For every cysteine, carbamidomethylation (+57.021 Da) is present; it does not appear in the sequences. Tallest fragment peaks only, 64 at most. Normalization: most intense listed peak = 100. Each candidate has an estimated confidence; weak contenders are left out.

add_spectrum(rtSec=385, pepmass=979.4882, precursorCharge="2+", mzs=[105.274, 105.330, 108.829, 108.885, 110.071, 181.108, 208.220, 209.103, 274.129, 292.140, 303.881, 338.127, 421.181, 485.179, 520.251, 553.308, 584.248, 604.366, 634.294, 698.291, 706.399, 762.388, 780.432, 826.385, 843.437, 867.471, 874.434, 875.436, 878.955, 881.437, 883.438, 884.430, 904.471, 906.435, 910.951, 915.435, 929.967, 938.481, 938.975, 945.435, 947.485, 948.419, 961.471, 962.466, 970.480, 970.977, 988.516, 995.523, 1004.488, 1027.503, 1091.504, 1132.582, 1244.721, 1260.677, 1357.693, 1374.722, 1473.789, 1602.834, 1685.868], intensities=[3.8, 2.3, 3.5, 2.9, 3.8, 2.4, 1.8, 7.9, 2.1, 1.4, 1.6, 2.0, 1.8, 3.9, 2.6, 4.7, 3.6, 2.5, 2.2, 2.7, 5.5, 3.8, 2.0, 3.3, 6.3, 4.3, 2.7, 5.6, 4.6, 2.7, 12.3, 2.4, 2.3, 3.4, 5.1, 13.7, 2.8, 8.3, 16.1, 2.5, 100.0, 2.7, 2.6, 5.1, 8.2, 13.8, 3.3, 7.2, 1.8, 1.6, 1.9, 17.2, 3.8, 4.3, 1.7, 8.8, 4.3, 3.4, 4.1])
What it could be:
  HAM[+15.9949]EVNKHQSNISYRK (very strong, 99%)
Modified residues: oxidation on M3
Calculated mass: 1956.9588 Da
Cleavages seen: 12 of 15
Species: Homo sapiens
Precursor neutral mass: 1956.962 Da
Marked peaks: 110.071 = Imm-H, 181.108 = a2, 209.103 = b2, 292.140 = b3-CH4SO, 338.127 = b3-H2O, 421.181 = b4-CH4SO, 485.179 = b4, 520.251 = b5-CH4SO, 553.308 = y4, 584.248 = b5, 634.294 = b6-CH4SO, 698.291 = b6, 762.388 = b7-CH4SO, 780.432 = y6, 826.385 = b7, 843.437 = y14-CH4SO 2+, 867.471 = y7, 875.436 = y14 2+, 878.955 = y15-CH4SO 2+, 906.435 = b15 2+, 910.951 = y15 2+, 945.435 = b8-H2O, 947.485 = prec-CH4SO 2+, 970.480 = prec-H2O 2+, 970.977 = prec-NH3 2+, 995.523 = y8, 1027.503 = b9-CH4SO, 1091.504 = b9, 1132.582 = y9, 1260.677 = y10, 1357.693 = y11-NH3, 1374.722 = y11, 1473.789 = y12, 1602.834 = y13, 1685.868 = y14-CH4SO

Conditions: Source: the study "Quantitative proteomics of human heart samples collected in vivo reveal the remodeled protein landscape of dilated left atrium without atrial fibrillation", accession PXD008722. Organism of origin: Homo sapiens. Sample conditions: material: right atrium biopsy; clinical group: mitral valve regurgitation; fraction: 9. The peptides result from digestion with trypsin. Mass spectrometer: Q Exactive. Fragmentation method: HCD.